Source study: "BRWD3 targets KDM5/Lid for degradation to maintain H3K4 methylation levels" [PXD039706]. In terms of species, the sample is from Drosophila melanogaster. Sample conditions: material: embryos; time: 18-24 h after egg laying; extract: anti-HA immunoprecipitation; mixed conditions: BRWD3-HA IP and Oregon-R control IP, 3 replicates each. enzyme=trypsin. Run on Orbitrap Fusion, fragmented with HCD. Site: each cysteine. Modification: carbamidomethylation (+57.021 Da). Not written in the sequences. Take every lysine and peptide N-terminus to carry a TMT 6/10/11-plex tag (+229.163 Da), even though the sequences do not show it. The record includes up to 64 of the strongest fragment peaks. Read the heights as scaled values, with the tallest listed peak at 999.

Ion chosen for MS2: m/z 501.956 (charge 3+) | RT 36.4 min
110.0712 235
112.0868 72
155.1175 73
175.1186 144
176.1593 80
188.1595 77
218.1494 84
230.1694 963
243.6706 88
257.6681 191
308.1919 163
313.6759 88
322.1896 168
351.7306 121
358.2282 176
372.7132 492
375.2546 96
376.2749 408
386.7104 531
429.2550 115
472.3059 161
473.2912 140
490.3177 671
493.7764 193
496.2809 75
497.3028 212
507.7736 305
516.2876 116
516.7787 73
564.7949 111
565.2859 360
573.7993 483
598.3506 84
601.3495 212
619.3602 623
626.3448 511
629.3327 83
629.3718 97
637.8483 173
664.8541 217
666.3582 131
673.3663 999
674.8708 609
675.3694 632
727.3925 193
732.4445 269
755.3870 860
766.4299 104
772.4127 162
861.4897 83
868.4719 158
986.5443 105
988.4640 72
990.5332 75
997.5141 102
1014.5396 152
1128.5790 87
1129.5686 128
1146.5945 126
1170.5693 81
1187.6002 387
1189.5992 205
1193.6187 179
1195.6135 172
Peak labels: 376.2749 is y1+ +K, 490.3177 is y2+ +N, 619.3602 is y3+ +E, 732.4445 is y4+ +I, 861.4897 is y5+ +E, 990.5332 is y6+ +E, 358.2282 is b1+ +Q, 257.6681 is b2++ +R, 322.1896 is b3++ +E, 772.4127 is b4+ +E, 386.7104 is b4++, 1014.5396 is b6+ +IE, 507.7736 is b6++, 1128.5790 is b7+ +N, 564.7949 is b7++, 472.3059 is y2-H2O+, 473.2912 is y2-NH3+, 601.3495 is y3-H2O+, 497.3028 is b2-NH3+, 626.3448 is b3-NH3+, 313.6759 is b3-NH3++, 755.3870 is b4-NH3+, 868.4719 is b5-NH3+, 997.5141 is b6-NH3+, 986.5443 is a6+, 496.2809 is p-NH3+++, 112.0868 is imm(R-NH3), 230.1694 is whole tag
Call: QREEIENK, high
PTMs: only the fixed ones
Monoisotopic mass: 1502.8459 Da
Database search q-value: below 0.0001
Protein match: Myosin heavy chain 95F (jar, Q01989)
Residues: 946-953
Protein's organism: Drosophila melanogaster
Measured neutral mass: 1502.846 Da
Residues the ladder does not order: none